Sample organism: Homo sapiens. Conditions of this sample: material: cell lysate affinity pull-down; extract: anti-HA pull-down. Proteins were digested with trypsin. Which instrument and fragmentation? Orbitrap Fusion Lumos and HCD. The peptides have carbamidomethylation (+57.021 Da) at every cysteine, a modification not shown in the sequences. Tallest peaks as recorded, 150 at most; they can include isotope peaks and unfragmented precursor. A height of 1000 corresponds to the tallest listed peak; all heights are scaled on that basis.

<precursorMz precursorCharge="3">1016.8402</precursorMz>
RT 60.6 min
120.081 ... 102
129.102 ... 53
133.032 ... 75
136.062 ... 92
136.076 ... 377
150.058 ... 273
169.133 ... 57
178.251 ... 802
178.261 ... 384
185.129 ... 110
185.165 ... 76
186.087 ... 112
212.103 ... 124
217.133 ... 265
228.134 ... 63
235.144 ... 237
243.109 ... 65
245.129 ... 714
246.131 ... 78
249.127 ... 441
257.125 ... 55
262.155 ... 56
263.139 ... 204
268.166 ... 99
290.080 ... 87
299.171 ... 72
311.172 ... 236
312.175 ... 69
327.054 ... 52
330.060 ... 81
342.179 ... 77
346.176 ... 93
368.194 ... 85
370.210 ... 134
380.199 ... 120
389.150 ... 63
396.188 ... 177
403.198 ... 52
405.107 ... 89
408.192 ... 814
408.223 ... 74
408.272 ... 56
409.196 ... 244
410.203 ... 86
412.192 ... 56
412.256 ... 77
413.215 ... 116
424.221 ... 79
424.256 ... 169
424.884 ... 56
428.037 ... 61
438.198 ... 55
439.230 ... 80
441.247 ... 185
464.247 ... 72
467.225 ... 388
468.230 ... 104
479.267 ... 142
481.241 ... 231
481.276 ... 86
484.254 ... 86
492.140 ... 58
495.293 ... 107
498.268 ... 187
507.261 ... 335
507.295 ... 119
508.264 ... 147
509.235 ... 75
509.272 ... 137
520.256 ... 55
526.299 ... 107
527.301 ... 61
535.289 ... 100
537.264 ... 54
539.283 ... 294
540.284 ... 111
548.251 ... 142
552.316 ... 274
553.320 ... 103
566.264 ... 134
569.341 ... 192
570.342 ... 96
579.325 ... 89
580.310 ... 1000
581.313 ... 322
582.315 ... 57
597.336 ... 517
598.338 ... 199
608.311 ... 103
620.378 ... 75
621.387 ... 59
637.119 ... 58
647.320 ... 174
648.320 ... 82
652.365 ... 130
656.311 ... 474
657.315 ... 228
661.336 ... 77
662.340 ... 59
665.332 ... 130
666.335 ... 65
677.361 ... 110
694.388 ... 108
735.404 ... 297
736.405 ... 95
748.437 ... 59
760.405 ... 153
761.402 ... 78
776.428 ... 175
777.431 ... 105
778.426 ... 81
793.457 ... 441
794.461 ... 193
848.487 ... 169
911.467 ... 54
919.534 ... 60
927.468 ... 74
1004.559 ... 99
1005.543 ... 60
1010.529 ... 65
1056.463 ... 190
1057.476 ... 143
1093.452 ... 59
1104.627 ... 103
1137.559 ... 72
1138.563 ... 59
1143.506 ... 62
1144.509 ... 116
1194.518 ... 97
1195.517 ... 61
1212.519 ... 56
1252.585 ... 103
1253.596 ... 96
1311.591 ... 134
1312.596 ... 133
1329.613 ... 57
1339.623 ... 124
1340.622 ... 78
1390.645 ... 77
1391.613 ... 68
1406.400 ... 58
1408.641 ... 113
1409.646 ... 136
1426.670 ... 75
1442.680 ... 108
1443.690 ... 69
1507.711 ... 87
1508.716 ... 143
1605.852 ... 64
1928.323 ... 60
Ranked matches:
1. ALANAGVPVPNVLDLCEDSSVIGTPFYVM: 90%
PTMs: only the fixed ones | Chemical formula: C136H214N32O43S2 | Calculated mass: 3047.4984 Da | Error: +0.1 ppm | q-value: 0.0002 | Protein match: Acyl-CoA dehydrogenase family member 10 (ACAD10, Q6JQN1) | Residues: 335-363 | Species: Homo sapiens | Observed mass: 3047.499 Da | Order taken from the database: A1-L2, A3-N4, P10-N11, V12-V21, I22-T24, P25-F26
Explained peaks:
imm. F	120.081
imm. Y	136.076
y1	150.058
b2	185.129
internal AGV	228.134
internal NAG	243.109
y2	249.127
internal ANA	257.125
internal LAN	299.171
internal VPN	311.172
internal VPN isotope	312.175
internal NAGV	342.179
internal TPF	346.176
b4	370.210
internal DLC	389.150
internal GTPF	403.198
internal CED	405.107
internal PFY	408.192
internal PVPN	408.223
internal PFY isotope	409.196
internal PFY 2nd isotope	410.203
y3	412.192
b5-NH3	424.221
internal PNVL	424.256
b5	441.247
b6-NH3	481.241
internal CEDS	492.140
b6	498.268
internal PFYV	507.261
internal PVPNV	507.295
internal PFYV isotope	508.264
internal PNVLD	539.283
internal PNVLD isotope	540.284
a7	569.341
a7 isotope	570.342
b7-H2O	579.325
b7-NH3	580.310
b7-NH3 isotope	581.313
b7-NH3 2nd isotope	582.315
b7	597.336
b7 isotope	598.338
internal PVPNVL	620.378
internal PVPNVL isotope	621.387
internal PNVLDL	652.365
y5	656.311
y5 isotope	657.315
b8-NH3	677.361
b8	694.388
b9-NH3	776.428
b9-NH3 isotope	777.431
b9	793.457
b9 isotope	794.461
y8	927.468
b11	1004.559
y13-H2O	1426.670